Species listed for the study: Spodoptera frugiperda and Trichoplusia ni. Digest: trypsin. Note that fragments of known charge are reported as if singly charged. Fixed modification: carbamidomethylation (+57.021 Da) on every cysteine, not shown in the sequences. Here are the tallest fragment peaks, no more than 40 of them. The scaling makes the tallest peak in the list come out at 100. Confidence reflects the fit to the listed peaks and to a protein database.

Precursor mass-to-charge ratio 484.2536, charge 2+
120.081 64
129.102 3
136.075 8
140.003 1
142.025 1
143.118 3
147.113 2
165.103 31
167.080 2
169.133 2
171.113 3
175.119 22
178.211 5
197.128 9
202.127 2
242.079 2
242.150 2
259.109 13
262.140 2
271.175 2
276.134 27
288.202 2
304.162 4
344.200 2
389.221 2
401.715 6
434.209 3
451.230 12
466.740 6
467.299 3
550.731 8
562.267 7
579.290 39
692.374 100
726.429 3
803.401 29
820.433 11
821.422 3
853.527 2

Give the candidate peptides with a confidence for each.
FQLQFER
ID confidence: very high, 99%

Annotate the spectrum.
y1 175.119; y2 304.162; y3 451.230; y4 579.290; y5 692.374; y6 820.433; b2 276.134; b3 389.221; y3-NH3 434.209; y4-NH3 562.267; y6-NH3 803.401; y6-H2O^2+ 401.715; b2-NH3 259.109; internal QL 242.150; F immonium 120.081

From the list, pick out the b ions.
b2 and b3.

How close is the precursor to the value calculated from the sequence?
That is an error of +0.3 ppm, since the calculated m/z is 484.2534.

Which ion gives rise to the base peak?
m/z 692.374 is identified as y5, representing the last 5 residues (LQFER), charge 1+.

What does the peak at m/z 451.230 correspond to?
Peak at m/z 451.230, assigned y3: the last 3 residues (FER), charge 1+.